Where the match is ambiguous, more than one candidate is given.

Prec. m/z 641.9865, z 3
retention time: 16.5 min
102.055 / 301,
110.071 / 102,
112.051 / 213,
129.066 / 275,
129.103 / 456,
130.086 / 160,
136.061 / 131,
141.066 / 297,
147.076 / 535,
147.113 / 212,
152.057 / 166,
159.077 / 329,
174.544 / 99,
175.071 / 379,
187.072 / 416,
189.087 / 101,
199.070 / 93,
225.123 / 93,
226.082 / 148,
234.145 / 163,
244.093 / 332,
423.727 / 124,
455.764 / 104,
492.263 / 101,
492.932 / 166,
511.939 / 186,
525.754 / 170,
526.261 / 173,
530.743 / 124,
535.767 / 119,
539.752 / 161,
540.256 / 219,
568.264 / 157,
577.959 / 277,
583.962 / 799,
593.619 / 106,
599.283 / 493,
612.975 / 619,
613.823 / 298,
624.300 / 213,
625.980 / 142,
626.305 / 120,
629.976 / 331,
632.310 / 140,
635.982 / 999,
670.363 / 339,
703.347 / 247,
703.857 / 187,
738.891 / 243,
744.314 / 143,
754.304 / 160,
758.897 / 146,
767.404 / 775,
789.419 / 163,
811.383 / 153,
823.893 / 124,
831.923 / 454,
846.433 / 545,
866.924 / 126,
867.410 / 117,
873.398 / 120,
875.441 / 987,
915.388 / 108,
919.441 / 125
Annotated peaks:
immonium E	102.055
immonium H	110.071
y1-H2O	129.103
y1-NH3	130.086
a2	147.076
y1	147.113
internal EG-CO	159.077
b2	175.071
internal EG	187.072
y4^2	225.123
y2	234.145
b3-H2O	244.093
y8^2	423.727
y9^2	492.263
b10-H2O^2	530.743
y10^2	535.767
b10^2	539.752
b11^2	568.264
y16^3	583.962
y17^3	612.975
y11^2	613.823
precursor-H2O^3	635.982
y12^2	670.363
y13^2	738.891
y14-NH3^2	758.897
y14^2	767.404
y7	789.419
y15^2	831.923
y8	846.433
y16-NH3^2	866.924
y16^2	875.441
Match: SSSEGHLRSHGPSRSQSK, probability 0.99
Chemical formula: C76H126N30O29
Calculated monoisotopic mass: 1922.9307 Da
Matched intensity: 65%
Backbone bonds with an ion: 14 of 17
Protein: Protein piccolo (PCLO, Q9Y6V0)
Residues: 4884-4901
Neutral mass: 1922.938 Da

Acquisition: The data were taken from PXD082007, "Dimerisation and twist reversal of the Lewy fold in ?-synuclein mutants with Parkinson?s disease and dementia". The sample was prepared from Homo sapiens. Sample details: material: brain; extract: sarkosyl-insoluble fraction; method: label-free LC-MS/MS, Q Exactive Plus. Peptides were produced with trypsin as the protease. Fragmentation used: HCD.